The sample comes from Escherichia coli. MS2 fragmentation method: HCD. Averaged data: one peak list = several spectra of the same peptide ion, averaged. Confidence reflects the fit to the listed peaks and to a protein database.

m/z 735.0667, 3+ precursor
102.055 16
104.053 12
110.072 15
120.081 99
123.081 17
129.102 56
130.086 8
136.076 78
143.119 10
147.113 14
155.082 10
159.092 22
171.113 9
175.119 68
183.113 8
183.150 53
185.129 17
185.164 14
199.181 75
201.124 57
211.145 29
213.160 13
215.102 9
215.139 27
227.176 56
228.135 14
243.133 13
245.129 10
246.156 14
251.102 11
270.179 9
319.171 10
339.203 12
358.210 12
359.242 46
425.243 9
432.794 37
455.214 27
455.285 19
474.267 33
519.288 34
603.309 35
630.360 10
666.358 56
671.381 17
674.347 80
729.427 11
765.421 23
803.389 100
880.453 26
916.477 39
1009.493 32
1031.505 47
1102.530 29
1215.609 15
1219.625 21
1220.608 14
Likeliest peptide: LLLDLTYGVLADIEAEDLAR
Reliability: very strong
Close rivals: none in contention
PTMs: none; Share of listed intensity explained: 51%; Protein's organism: Escherichia coli; Residues the ladder does not order: L3-D4, L5-V9
Ions assigned: y1 175.12, y2 246.16, y3 359.24, y4 474.27, y5 603.31, y6 674.35, y7 803.39, y8 916.48, y9 1031.51, y10 1102.53, y11 1215.61, b2 227.18, b4 455.29, a2 199.18, LA internal 185.13, VL-CO internal 185.16, VL internal 213.16, LT internal 215.14, IE internal 243.13, GVL internal 270.18, immonium E 102.06, immonium Y 136.08